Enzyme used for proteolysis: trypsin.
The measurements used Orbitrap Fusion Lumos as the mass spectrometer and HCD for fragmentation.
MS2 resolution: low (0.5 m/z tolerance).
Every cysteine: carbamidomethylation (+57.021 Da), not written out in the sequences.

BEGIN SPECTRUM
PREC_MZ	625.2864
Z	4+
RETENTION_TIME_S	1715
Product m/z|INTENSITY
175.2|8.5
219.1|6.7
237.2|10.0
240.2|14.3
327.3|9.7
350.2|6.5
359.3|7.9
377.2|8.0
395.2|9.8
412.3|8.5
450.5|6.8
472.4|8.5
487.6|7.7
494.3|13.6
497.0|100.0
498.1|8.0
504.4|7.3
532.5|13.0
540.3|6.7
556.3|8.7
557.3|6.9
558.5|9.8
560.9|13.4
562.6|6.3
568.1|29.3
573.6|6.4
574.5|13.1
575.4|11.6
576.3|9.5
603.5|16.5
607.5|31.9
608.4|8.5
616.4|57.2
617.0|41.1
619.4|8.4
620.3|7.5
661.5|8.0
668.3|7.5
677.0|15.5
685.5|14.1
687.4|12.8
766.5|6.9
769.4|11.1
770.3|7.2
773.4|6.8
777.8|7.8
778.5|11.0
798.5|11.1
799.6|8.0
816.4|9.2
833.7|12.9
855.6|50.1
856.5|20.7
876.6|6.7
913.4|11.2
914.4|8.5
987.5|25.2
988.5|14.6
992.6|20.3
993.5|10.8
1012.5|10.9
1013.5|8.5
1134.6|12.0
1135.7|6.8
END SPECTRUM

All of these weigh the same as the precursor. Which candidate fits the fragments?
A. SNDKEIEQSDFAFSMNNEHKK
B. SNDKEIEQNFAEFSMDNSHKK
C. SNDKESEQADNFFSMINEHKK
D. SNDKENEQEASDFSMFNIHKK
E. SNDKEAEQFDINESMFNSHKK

A, that is, SNDKEIEQSDFAFSMNNEHKK. Tally of matched b and y ions: 19 for A, 9 for B, 9 for C, 12 for D and 8 for E.

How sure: confident
Peak labels: 412.3 is y3 | 494.3 is y8^2+ | 568.1 is y9^2+ | 603.5 is y10^2+ | 677.0 is y11^2+ | 685.5 is y17^3+ | 687.4 is b6 | 766.5 is y19^3+ | 769.4 is y6 | 770.3 is y6 iso1 | 777.8 is y13^2+ | 816.4 is b7 | 913.4 is b16-18^2+ | 987.5 is y8 | 988.5 is y8 iso1 | 1134.6 is y9 | 1135.7 is y9 iso1